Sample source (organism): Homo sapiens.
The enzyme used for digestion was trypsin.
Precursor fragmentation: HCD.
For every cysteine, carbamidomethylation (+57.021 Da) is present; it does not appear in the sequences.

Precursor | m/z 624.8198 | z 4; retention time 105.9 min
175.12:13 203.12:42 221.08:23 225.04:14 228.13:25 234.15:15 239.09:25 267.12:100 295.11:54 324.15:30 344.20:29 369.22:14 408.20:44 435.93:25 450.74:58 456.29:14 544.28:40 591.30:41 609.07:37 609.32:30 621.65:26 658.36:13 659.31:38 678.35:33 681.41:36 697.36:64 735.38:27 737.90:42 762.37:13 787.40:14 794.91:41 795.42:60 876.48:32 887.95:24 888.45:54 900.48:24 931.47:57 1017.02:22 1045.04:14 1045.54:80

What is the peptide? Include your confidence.
1. M[Oxidation]FIGGLSWDTTKKDLKDYFSK (confident, 99%)

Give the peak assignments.
228.13 (int. IGG) | 234.15 (y(2)) | 267.12 (a(2)) | 295.11 (b(2)) | 344.20 (b(3)-CH4SO) | 408.20 (b(3)) | 450.74 (y(7)++) | 544.28 (y(4)) | 658.36 (b(7)-CH4SO) | 659.31 (y(5)) | 787.40 (y(6)) | 794.91 (y(13)++) | 795.42 (y(13)++ M+1) | 887.95 (y(14)++) | 900.48 (y(7)) | 931.47 (y(15)++) | 1045.04 (y(18)++)